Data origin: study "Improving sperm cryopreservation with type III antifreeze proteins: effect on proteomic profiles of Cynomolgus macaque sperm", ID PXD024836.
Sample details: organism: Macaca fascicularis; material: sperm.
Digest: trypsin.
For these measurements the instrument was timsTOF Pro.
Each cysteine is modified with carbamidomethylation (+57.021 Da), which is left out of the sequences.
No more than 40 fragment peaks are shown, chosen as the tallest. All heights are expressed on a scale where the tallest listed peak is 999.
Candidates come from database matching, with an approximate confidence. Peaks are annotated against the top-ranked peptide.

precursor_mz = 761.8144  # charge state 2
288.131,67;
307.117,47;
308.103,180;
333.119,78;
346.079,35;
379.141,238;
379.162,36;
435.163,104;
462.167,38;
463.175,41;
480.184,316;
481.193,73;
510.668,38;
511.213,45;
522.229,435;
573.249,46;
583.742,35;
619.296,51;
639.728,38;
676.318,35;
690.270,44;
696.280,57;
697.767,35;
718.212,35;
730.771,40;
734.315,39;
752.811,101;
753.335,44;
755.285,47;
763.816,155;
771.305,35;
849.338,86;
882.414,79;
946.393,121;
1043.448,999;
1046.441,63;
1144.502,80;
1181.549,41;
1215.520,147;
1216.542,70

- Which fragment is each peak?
  y5 619.30
y6 +D 734.32
y7 +D 849.34
y8 +P 946.39
y9 +P 1043.45
y9^2+ 522.23
y10 +T 1144.50
y11 +A 1215.52
b2 +FC 308.10
b3 +A 379.14
b4 +T 480.18
b4-H2O 462.17
b7-H2O 771.31
precursor-H2O^2+ 752.81
internal CAT 333.12

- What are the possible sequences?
    FCATPPDDGNLCR (99%)

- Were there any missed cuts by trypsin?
  No.

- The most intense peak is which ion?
  The identity of the m/z 1043.448 peak is y9: the last 9 residues (PPDDGNLCR), charge 1+.